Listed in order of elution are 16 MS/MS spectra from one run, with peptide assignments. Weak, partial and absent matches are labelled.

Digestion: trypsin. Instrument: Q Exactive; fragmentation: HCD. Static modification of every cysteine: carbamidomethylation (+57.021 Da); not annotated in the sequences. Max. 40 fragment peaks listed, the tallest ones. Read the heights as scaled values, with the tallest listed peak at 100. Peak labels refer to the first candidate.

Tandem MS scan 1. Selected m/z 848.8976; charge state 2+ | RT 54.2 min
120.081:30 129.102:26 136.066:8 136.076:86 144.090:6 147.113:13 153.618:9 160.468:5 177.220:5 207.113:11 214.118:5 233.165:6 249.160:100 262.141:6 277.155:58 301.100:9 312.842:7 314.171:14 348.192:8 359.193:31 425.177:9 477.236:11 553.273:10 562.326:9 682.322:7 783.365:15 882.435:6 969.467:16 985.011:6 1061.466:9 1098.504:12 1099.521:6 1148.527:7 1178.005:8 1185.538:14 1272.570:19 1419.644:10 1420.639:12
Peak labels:
147.113,y_1
262.141,y_2
359.193,y_3
553.273,y_5
682.322,y_6
783.365,y_7
882.435,y_8
969.467,y_9
1098.504,y_10
1185.538,y_11
1272.570,y_12
1419.644,y_13
277.155,b_2
129.102,y_1-H2O
249.160,a_2
348.192,internal LFS
425.177,internal TEGH
120.081,imm(F)
136.076,imm(Y)
1420.639,y_13 iso1
Best hit: YLFSSESVTEGHPDK isolated at M+1 [almost certain, 99%]

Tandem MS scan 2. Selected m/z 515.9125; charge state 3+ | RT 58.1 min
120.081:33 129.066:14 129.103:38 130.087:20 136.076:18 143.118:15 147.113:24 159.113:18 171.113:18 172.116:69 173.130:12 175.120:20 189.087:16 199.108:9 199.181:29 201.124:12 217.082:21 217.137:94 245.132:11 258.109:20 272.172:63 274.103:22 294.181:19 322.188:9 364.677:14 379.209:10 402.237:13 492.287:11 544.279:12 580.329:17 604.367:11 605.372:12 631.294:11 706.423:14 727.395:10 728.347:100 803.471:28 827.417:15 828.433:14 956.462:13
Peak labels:
175.120,y_1
379.209,y_3
631.294,y_5
728.347,y_6
364.677,y_6 2+
245.132,b_2
217.137,a_2
274.103,internal SEG
120.081,imm(F)
Best hit: MLSEGGEIPDHFGR isolated at M+1 [more likely than not, 80%]; alternatively another sequence or form [less likely, 20%]

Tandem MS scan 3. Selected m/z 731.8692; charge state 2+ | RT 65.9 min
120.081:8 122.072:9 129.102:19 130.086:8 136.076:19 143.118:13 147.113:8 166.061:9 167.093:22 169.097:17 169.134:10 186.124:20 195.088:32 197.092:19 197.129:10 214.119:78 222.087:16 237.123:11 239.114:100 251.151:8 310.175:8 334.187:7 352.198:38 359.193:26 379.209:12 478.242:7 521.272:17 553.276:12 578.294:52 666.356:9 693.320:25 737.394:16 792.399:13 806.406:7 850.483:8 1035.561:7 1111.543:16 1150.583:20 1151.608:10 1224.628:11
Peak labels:
147.113,y_1
310.175,y_2
521.272,y_4
578.294,y_5
693.320,y_6
806.406,y_7
1111.543,y_10
1224.628,y_11
239.114,b_2
352.198,b_3
129.102,y_1-H2O
130.086,y_1-NH3
334.187,b_3-H2O
251.151,internal HL
120.081,imm(F)
136.076,imm(Y)
Best hit: THLSFALN[+0.9840]GPNYK [almost certain, 99%]

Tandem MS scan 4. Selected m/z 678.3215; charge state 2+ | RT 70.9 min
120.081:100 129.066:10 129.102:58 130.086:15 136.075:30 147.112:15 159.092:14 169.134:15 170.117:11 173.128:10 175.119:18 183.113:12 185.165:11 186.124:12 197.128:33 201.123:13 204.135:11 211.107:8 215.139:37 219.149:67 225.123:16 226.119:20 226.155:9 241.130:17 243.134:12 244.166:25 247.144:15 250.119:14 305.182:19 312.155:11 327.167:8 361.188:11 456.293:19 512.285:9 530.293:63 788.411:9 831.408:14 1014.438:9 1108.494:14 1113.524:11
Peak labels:
147.112,y_1
204.135,y_2
305.182,y_3
530.293,y_5
831.408,y_7
1108.494,y_9
247.144,b_2
361.188,b_3
129.102,y_1-H2O
130.086,y_1-NH3
186.124,y_2-H2O
512.285,y_5-H2O
219.149,a_2
226.119,internal PQ
327.167,internal PQT
120.081,imm(F)
136.075,imm(Y)
159.092,imm(W)
Best hit: FVNYWDPQTGK isolated at M+1 [highly likely, 90%]

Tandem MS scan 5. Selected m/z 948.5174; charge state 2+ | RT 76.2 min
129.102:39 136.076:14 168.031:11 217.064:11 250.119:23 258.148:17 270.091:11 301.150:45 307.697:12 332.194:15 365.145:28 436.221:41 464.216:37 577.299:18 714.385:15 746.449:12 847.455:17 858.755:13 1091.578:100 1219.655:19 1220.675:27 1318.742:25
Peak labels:
332.194,y_3
847.455,y_8
1091.578,y_10
1318.742,y_12
301.150,b_3
464.216,b_4
577.299,b_5
1220.675,b_11
129.102,y_1-H2O
258.148,y_2-NH3
436.221,a_4
365.145,internal SNY
136.076,imm(Y)
Best hit: VSNYIVKPFTAETLGQK isolated at M+1 [almost certain, 99%]

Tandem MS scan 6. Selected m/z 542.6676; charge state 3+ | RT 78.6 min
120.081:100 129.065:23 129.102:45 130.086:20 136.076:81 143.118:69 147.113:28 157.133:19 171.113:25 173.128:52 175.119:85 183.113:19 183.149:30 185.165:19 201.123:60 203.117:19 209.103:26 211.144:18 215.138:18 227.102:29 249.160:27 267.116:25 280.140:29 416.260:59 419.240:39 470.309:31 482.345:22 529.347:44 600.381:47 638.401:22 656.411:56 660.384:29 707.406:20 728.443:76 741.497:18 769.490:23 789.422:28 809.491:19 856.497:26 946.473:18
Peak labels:
175.119,y_1
416.260,y_4
529.347,y_5
600.381,y_6
728.443,y_8
856.497,y_9
482.345,b_4
656.411,b_6
769.490,b_7
120.081,b_2-NH3 2+
638.401,b_6-H2O
741.497,a_7
Best hit: RVLLSSLQGAAIVAAR isolated at M+1 [almost certain, 99%]

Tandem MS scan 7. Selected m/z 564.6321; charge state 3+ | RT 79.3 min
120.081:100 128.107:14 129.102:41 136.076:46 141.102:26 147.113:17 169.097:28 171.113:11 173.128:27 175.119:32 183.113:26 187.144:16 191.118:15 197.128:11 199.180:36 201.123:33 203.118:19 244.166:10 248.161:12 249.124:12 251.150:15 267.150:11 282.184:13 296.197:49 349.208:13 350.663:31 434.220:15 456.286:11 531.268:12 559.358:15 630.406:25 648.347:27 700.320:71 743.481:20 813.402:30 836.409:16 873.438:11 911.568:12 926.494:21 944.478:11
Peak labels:
147.113,y_1
248.161,y_2
349.208,y_3
873.438,y_7
944.478,y_8
251.150,b_2
203.118,b_4 2+
648.347,b_7
129.102,y_1-H2O
531.268,b_6-H2O
120.081,imm(F)
Best hit: IHGPGSVVAFETFTTK isolated at M+1 [almost certain, 99%]

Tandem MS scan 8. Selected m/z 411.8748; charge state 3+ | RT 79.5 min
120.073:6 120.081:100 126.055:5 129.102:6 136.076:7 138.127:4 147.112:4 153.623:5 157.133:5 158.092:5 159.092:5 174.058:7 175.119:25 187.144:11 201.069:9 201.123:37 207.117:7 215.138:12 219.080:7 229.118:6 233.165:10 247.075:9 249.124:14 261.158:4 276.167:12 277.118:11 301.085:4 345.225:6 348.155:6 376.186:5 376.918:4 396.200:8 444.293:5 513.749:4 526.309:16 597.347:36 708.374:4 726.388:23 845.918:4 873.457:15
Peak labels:
175.119,y_1
276.167,y_2
207.117,y_3 2+
526.309,y_4
597.347,y_5
726.388,y_6
873.457,y_7
247.075,b_2
158.092,y_1-NH3
396.200,y_3-NH3
708.374,y_6-H2O
219.080,a_2
201.123,internal DL-CO
229.118,internal DL
233.165,internal LF-CO
249.124,internal FE-CO
261.158,internal LF
277.118,internal FE
348.155,internal FEA
376.186,internal DLF
120.081,imm(F)
Best hit: MDLFEAIHTR isolated at M+1 [almost certain, 99%]

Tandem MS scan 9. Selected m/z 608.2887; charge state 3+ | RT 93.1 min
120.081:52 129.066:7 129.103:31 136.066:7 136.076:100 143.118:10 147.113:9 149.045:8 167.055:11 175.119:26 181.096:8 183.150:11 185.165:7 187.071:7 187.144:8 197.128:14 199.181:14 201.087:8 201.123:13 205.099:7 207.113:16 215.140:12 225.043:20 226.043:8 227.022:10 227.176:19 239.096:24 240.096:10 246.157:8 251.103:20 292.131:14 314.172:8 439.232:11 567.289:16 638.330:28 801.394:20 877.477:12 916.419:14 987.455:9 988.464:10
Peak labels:
175.119,y_1
439.232,y_3
567.289,y_4
638.330,y_5
801.394,y_6
916.419,y_7
987.455,y_8
292.131,b_2
136.076,imm(Y)
988.464,y_8 iso1
Best hit: YQEGLIMADYAQTYR isolated at M+1 [almost certain, 99%]

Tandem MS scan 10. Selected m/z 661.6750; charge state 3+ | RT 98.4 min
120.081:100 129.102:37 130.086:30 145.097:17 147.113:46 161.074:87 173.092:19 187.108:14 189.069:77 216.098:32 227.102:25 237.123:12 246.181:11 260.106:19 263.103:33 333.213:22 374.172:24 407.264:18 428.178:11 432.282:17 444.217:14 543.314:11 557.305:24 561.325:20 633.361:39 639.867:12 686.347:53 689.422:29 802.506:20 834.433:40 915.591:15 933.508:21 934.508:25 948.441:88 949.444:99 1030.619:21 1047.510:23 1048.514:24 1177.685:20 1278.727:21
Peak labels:
147.113,y_1
407.264,y_3
633.361,y_5
834.433,y_7
933.508,y_8
444.217,b_4
557.305,b_5
686.347,b_6
948.441,b_8
1047.510,b_9
129.102,y_1-H2O
130.086,y_1-NH3
374.172,internal PEF
428.178,internal SNPE
120.081,imm(F)
934.508,y_8 iso1
949.444,b_8 iso1
1048.514,b_9 iso1
Best hit: RGETIEFDVVSNPEFLK isolated at M+3 [almost certain, 99%]

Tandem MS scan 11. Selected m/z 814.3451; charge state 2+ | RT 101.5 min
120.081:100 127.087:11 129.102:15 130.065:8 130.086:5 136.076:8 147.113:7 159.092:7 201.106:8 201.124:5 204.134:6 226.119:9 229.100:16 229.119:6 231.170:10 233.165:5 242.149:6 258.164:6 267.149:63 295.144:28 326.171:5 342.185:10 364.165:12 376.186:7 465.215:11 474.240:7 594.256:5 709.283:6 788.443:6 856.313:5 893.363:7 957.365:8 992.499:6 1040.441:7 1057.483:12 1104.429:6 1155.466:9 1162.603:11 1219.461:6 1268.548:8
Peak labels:
147.113,y_1
204.134,y_2
364.165,y_3
465.215,y_4
594.256,y_5
709.283,y_6
856.313,y_7
957.365,y_8
1104.429,y_9
1219.461,y_10
295.144,b_2
129.102,y_1-H2O
130.086,y_1-NH3
893.363,y_8-CH4SO
1040.441,y_9-CH4SO
1155.466,y_10-CH4SO
1268.548,y_11-CH4SO
267.149,a_2
201.124,internal LD-CO
229.119,internal LD
376.186,internal FLD
120.081,imm(F)
Best hit: FFLDFTM[+15.9949]DETCGK isolated at M+1 [almost certain, 99%]

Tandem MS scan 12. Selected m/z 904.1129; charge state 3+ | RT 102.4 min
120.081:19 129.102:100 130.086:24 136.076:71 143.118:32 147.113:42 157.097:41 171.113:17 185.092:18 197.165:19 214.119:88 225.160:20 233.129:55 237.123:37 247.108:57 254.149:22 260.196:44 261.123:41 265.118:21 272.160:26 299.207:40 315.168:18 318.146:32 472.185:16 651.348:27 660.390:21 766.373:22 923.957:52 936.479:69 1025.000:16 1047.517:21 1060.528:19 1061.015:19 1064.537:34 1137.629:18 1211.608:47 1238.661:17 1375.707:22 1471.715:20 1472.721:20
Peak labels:
147.113,y_1
260.196,y_2
660.390,y_6
923.957,y_18 2+
1025.000,y_20 2+
1060.528,y_21 2+
157.097,b_2
214.119,b_3
130.086,y_1-NH3
129.102,a_2
254.149,internal GLT-H2O
272.160,internal GLT
136.076,imm(Y)
Best hit: GVGLTYATTPM[+15.9949]GADHTAGYAVATN[+0.9840]ILK [more likely than not, 80%]; alternatively another sequence or form [less likely, 20%]

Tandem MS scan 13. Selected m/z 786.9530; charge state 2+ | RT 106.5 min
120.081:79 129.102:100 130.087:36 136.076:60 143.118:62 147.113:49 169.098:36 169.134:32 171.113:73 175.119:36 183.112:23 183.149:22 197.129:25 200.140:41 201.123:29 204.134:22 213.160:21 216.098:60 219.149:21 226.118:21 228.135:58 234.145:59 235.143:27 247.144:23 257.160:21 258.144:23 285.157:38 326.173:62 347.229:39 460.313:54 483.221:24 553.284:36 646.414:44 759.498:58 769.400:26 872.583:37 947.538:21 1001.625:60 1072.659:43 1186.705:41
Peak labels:
147.113,y_1
234.145,y_2
347.229,y_3
460.313,y_4
646.414,y_6
759.498,y_7
872.583,y_8
1001.625,y_9
1072.659,y_10
1186.705,y_11
171.113,b_2
258.144,b_3
129.102,y_1-H2O
130.087,y_1-NH3
483.221,b_5-NH3
143.118,a_2
183.112,internal LS-H2O
201.123,internal LS
213.160,internal VL
216.098,internal SQ
Best hit: VASQNAEILSVLLSK isolated at M+1 [almost certain, 99%]

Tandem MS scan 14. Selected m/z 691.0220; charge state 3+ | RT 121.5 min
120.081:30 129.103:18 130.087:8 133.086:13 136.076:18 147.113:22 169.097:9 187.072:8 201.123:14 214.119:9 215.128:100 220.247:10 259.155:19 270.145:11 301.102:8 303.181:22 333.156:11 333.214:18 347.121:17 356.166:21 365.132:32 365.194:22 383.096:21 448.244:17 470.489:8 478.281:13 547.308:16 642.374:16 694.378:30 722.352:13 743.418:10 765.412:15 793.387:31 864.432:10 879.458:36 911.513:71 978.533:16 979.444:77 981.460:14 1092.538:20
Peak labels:
147.113,y_1
333.214,y_3
448.244,y_4
547.308,y_5
694.378,y_6
765.412,y_7
879.458,y_8
978.533,y_9
129.103,y_1-H2O
130.087,y_1-NH3
201.123,a_2
333.156,internal NAF
120.081,imm(F)
Best hit: DLHIDEAADIVNAFVDSVK [highly likely, 90%]

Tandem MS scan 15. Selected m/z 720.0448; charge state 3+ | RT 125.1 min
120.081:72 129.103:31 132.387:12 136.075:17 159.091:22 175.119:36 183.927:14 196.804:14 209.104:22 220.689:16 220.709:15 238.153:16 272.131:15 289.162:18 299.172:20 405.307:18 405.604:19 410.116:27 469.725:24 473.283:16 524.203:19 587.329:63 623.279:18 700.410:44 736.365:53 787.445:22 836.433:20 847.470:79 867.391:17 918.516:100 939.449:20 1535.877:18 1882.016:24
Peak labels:
175.119,y_1
289.162,y_2
473.283,y_4
587.329,y_5
700.410,y_6
847.470,y_7
918.516,y_8
524.203,b_5
623.279,b_6
736.365,b_7
867.391,b_8
469.725,b_9 2+
272.131,y_2-NH3
129.103,a_2
299.172,internal INA
120.081,imm(F)
Best hit: GVHDDVIMASTLAFINALNR isolated at M+1 [almost certain, 99%]

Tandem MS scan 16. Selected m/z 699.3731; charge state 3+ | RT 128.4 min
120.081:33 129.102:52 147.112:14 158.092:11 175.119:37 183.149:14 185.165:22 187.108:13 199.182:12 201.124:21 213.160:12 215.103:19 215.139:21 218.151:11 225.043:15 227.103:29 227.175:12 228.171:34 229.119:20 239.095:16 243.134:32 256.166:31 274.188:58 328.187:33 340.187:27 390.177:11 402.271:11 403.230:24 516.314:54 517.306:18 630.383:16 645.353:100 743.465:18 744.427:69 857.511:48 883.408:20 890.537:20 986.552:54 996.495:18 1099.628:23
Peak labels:
175.119,y_1
274.188,y_2
403.230,y_3
516.314,y_4
645.353,y_5
744.427,y_6
857.511,y_7
986.552,y_8
1099.628,y_9
215.103,b_2
328.187,b_3
883.408,b_8
996.495,b_9
158.092,y_1-NH3
187.108,a_2
185.165,internal LV-CO
199.182,internal LL-CO
201.124,internal DL-CO
213.160,internal LV
215.139,internal EL-CO
227.103,internal PE
227.175,internal LL
229.119,internal DL
243.134,internal EL
340.187,internal PEL
Best hit: VDLVDDPELLELVELEVR isolated at M+1 [highly likely, 90%]